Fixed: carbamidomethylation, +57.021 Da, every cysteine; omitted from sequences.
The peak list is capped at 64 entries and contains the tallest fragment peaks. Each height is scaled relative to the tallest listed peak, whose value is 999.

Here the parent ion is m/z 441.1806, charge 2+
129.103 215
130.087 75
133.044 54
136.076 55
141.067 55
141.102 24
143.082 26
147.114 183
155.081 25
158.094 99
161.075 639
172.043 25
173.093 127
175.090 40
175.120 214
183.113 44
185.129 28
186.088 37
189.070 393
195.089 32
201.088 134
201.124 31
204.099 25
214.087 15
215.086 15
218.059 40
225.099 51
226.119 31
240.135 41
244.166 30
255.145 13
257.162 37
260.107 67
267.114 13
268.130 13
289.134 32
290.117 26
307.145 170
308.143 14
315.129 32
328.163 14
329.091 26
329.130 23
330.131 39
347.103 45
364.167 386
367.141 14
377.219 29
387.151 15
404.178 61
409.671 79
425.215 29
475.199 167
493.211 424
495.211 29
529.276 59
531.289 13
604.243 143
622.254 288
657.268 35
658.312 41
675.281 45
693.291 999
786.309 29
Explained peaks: y1-H2O = 129.103, y1-NH3 = 130.087, imm(C(cam)) = 133.044, y1 = 147.114, a2 = 161.075, AE-CO internal = 173.093, b2 = 189.070, AE internal = 201.088, GC internal = 218.059, b3 = 260.107, y2-H2O = 289.134, y2-NH3 = 290.117, y2 = 307.145, EGC-H2O internal = 329.091, AEE internal = 330.131, EGC internal = 347.103, y3 = 364.167, AEEG internal = 387.151, y4-H2O = 475.199, y4 = 493.211, y5-H2O = 604.243, y5 = 622.254, y6-H2O = 675.281, y6 = 693.291
Peptide matches:
#1 GMAEEGCK (0.99)
Theoretical neutral mass: 880.3419 Da
Mass error: +5.4 ppm
Bonds covered: 6 of 7
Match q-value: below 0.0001
Measured neutral mass: 880.347 Da
Stretches of unproven order: G1-M2

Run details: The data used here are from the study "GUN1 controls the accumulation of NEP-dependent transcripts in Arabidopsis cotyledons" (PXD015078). The analysed material came from Arabidopsis thaliana. Sample details: strain: Col-0; genotype: wild type; material: seedlings (cotyledons); treatment: lincomycin; time: 6 days after sowing; extract: soluble protein fraction. Cleavage enzyme: trypsin. These spectra were measured on Q Exactive.